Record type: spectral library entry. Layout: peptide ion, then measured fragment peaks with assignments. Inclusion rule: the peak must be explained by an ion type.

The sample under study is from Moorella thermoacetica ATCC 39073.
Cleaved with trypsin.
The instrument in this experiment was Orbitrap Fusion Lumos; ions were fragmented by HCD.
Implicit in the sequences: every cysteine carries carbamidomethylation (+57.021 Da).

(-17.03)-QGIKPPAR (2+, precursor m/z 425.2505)
158.092 4 y1-NH3+
175.119 22 y1+
220.634 5 y4++
246.156 3 y2+
254.150 3 b5++
284.681 3 y5++
326.180 3 y3-NH3+
343.208 13 y3+
423.236 5 y4-NH3+
440.262 100 y4+
507.292 3 b5+
568.359 7 y5+
Est. probability: 0.99

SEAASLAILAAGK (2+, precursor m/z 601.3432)
129.102 19 y1-H2O+
147.113 15 y1+
187.108 10 y2-NH3+
189.087 64 a2+
204.135 11 y2+
217.082 100 b2+
275.171 21 y3+
288.118 62 b3+
298.213 9 internal LAI
346.209 26 y4+
459.297 29 y5+
572.380 27 y6+
643.414 59 y7+
756.500 25 y8+
843.529 69 y9+
914.567 49 y10+
985.606 60 y11+
Est. probability: 0.99

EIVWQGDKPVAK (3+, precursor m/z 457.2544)
129.103 52 y1-H2O+
130.087 25 y1-NH3+
147.113 36 y1+
159.092 100 imm W
201.124 17 y2-NH3+
215.139 86 a2+
218.150 34 y2+
412.735 33 y8-H2O++
414.273 61 y4+
506.268 26 y9-NH3++
514.781 44 y9++
515.280 46 y9++ iso1
542.369 25 y5+
564.317 16 y10++
564.817 18 y10++ iso1
714.415 85 y7+
825.448 44 y8-NH3+
842.474 31 y8+
Est. probability: 0.99

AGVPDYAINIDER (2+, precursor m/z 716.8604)
129.066 7 b2+
136.076 20 imm Y
158.093 8 y1-NH3+
175.119 42 y1+
185.092 12 internal PD-CO
213.087 65 internal PD
228.134 11 b3+
304.161 70 y2+
376.150 36 internal PDY
419.193 17 y3+
447.186 28 internal PDYA
532.277 18 y4+
603.297 35 y10++
646.316 59 y5+
759.401 59 y6+
830.441 70 y7+
993.500 81 y8+
1108.525 63 y9+
1205.579 100 y10+
Est. probability: 0.99

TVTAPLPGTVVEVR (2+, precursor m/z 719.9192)
173.129 32 a2+
175.119 21 y1+
201.123 18 b2+
268.166 21 internal LPG
274.187 6 y2+
284.159 16 b3-H2O+
302.171 10 b3+
355.199 13 b4-H2O+
365.221 6 internal PLPG
403.232 6 y3+
428.747 19 y8++
485.273 8 y4-NH3+
856.489 67 y8+
1066.627 100 y10+
1137.659 8 y11+
1238.711 22 y12+
Est. probability: 0.99